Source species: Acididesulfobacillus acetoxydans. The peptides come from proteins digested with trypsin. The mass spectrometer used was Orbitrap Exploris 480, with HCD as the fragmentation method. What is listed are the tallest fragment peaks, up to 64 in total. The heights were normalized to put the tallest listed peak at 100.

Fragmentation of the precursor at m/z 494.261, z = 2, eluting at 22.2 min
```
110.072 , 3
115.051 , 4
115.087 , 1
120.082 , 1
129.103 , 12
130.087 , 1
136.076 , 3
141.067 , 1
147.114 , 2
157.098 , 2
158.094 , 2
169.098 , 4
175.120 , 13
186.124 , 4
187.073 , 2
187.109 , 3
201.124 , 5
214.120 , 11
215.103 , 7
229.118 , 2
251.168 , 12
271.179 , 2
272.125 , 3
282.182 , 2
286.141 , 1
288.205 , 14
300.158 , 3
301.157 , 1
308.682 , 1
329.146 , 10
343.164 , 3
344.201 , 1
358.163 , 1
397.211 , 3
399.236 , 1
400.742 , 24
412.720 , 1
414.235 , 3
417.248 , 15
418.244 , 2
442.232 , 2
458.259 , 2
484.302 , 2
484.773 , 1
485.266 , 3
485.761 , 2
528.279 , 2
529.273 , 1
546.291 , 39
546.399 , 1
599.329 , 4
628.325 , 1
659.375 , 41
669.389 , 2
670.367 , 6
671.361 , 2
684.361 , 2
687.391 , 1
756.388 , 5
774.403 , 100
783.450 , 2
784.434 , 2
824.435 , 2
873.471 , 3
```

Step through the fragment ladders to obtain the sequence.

The neutral mass calculated from the precursor m/z 494.261 and charge 2+ is 986.507 Da.

Reading from the C-terminal end, the y series starts at water plus a proton (19.018):
y1 175.120: +156.102 = R
y2 288.205: +113.085 = L/I
y3 417.248: +129.043 = E
y4 546.291: +129.043 = E
y5 659.375: +113.084 = L/I
y6 774.403: +115.028 = D
y7 873.471: +99.068 = V
From the last y ion up to MH+: 114.04 = perhaps N, or G + G

From the N-terminus, the b series, with one proton (1.007) as its origin:
b(n) 115.051: +114.044 = perhaps N, or G + G
b(n) 214.120: +99.069 = V
b(n) 329.146: +115.026 = D
b(n) 442.232: +113.086 = L/I

These steps get as far as <gap 114.044>VDLEELR, leaving the gaps open. Read L as L or I.

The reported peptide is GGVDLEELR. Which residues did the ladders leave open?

GG weighs 114.043, for the gap of 114.044.
Peptide mass: 986.503 Da (calculated).

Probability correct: 99%
Peak identities: 115.051 [b2], 129.103 [internal GV-CO], 157.098 [internal GV], 158.094 [y1-NH3], 175.120 [y1], 186.124 [a3], 187.109 [internal VD-CO], 201.124 [internal DL-CO], 214.120 [b3], 215.103 [internal VD], 229.118 [internal DL], 271.179 [y2-NH3], 272.125 [internal GVD], 288.205 [y2], 329.146 [b4], 358.163 [internal DLE], 399.236 [y3-H2O], 414.235 [a5], 417.248 [y3], 442.232 [b5], 485.266 [internal LEEL], 528.279 [y4-H2O], 546.291 [y4], 659.375 [y5], 756.388 [y6-H2O], 774.403 [y6], 873.471 [y7]